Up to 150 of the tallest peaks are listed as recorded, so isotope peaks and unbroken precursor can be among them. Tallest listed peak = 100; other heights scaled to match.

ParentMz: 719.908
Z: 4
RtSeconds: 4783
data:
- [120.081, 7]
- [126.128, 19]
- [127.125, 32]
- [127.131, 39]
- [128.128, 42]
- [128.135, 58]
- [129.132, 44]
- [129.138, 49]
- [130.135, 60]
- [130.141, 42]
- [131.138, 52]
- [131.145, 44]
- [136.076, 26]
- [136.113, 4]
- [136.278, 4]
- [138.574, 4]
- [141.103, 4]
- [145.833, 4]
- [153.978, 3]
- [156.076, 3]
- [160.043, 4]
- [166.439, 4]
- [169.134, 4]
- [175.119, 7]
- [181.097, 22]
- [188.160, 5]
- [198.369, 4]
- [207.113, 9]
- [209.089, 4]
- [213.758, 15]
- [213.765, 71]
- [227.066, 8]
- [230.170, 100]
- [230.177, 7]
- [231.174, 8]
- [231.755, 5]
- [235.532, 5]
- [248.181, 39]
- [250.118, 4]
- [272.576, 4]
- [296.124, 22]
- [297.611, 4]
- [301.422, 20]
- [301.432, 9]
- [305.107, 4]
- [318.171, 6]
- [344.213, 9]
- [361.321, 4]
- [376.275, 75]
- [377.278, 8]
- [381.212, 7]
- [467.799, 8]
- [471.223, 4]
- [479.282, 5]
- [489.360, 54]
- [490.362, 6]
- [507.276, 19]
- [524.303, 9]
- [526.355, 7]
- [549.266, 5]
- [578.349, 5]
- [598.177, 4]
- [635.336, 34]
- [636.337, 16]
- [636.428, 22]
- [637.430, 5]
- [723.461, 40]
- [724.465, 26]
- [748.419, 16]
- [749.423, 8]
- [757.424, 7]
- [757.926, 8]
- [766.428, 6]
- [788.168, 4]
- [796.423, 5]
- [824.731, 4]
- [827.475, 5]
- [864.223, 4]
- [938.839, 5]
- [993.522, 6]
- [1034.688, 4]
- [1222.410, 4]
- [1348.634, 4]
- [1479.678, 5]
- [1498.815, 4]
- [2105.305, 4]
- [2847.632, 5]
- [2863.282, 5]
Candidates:
1. (tmt)-NYQLTSGYK(tmt)PAPM(ox)DLSFIK(tmt)	0.90
PTMs: a TMT 6/10/11-plex tag on the N-terminus, a TMT 6/10/11-plex tag on K9, oxidation on M13 and a TMT 6/10/11-plex tag on K19
Calculated monoisotopic mass: 2875.5762 Da
Share of listed intensity explained: 70%
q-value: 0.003
Taxon: Mus musculus
Measured neutral mass: 2875.603 Da
What each peak is:
mz,ion
376.275,y1
489.360,y2
636.428,y3
723.461,y4
344.213,b1
507.276,b2
635.336,b3
748.419,b4
993.522,b7
757.424,b9 2+
479.282,a2
526.355,int K(tmt)PA
578.349,int GYK(tmt)
120.081,immonium F
136.076,immonium Y
230.170,intact tag
126.128,reporter ion
127.125,reporter ion
127.131,reporter ion
128.128,reporter ion
128.135,reporter ion
129.132,reporter ion
129.138,reporter ion
130.135,reporter ion
130.141,reporter ion
131.138,reporter ion
131.145,reporter ion
231.174,intact tag 13C
377.278,y1 13C
490.362,y2 13C
636.337,b3 13C
637.430,y3 13C
724.465,y4 13C
749.423,b4 13C
757.926,b9 2+ 13C

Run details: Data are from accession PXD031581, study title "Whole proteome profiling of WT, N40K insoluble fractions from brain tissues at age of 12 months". Sample origin: Mus musculus. Sample details: run type: fraction series; material: hippocampus; time: 12 months of age; extract: RIPA-insoluble fraction (8 M urea, 2% SDS); tmt mix: wild type and N40K transgenic; fraction: 30. Proteins were proteolysed with trypsin. Spectra were recorded on Q Exactive HF using HCD fragmentation.